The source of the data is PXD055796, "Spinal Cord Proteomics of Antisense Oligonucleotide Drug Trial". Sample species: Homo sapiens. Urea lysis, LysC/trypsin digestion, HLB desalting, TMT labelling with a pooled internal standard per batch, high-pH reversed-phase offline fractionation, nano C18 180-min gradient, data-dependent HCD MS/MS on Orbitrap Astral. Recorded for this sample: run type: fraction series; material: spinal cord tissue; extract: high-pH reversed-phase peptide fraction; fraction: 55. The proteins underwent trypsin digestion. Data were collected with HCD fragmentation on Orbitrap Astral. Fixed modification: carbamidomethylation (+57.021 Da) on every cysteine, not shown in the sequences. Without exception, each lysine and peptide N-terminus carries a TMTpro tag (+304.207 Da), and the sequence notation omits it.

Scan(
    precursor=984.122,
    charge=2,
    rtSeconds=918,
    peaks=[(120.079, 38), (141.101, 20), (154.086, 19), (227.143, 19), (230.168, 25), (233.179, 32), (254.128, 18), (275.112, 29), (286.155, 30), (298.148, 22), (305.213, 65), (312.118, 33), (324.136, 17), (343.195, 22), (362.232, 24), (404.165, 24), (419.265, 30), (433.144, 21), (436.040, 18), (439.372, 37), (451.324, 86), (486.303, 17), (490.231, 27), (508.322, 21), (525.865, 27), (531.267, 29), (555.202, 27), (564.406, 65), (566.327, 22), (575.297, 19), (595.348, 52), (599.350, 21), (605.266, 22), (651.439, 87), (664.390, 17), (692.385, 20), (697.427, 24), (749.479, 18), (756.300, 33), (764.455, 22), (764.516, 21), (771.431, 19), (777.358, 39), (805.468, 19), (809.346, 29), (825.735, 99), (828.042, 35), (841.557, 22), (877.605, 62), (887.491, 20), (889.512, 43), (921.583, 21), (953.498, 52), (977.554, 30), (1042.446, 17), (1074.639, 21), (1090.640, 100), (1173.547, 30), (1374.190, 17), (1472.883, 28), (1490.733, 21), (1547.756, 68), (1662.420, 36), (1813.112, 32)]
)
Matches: {"TTQGLTALLLSLK": 0.99}
Modified residues: only the fixed ones
Formula: C77[13C]14H161N17[15N]4O25
Share of listed intensity explained: 31%
Bonds covered: 8 of 12
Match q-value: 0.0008
Species: Homo sapiens
Order not fixed by the main ion series: T1-G4, T6-A7
Matched peaks: b8 at 1090.640, y3 at 651.439, y1 at 451.324, cleaved tag at 305.213, y2 at 564.406, y5 at 877.605, b6-NH3 at 889.512, b7 at 977.554, GLTA internal at 343.195, y4 at 764.516, b4 at 692.385, b5 at 805.468, a4 at 664.390